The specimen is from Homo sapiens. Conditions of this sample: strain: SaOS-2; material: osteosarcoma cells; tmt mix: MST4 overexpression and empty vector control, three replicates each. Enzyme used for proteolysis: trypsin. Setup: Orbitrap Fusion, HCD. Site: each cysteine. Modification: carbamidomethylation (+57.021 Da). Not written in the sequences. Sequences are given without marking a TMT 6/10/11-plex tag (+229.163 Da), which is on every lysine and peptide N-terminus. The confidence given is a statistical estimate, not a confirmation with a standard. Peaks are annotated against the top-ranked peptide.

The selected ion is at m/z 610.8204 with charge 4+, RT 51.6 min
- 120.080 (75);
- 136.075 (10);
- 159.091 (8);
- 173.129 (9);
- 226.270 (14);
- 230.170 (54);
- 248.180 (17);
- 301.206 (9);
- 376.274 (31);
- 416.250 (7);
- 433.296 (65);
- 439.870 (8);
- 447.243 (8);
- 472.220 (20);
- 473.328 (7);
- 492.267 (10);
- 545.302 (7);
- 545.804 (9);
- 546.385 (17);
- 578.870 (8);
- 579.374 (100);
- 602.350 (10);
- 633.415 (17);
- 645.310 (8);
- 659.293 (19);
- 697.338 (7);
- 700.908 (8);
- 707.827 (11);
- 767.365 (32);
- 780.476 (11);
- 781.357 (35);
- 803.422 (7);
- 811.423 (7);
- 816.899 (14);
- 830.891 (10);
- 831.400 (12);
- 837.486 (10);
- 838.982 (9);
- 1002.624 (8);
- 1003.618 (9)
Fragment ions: F immonium (120.080); y_2 (433.296); tag ion (230.170); b_11 2+ (781.357); y_1 (376.274); b_10 3+ (472.220); b_9 2+ (659.293); y_4 (633.415); y_3 (546.385); b_10 2+ (707.827); y_5 (780.476); b_2 (492.267); b_12 2+ (830.891); b_9 3+ (439.870)
Matches:
  FDSSHDRNEPFVFSLGK (confidence 99%)
Formula: C105[13C]8H168N26[15N]2O32 | Theoretical neutral mass: 2439.2589 Da | Mass error: -2.6 ppm | Cleavages seen: 9 of 16 | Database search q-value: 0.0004 | From protein: Peptidyl-prolyl cis-trans isomerase FKBP5 (FKBP5, Q13451) | Order not fixed by the main ion series: F1-D2, S3-E9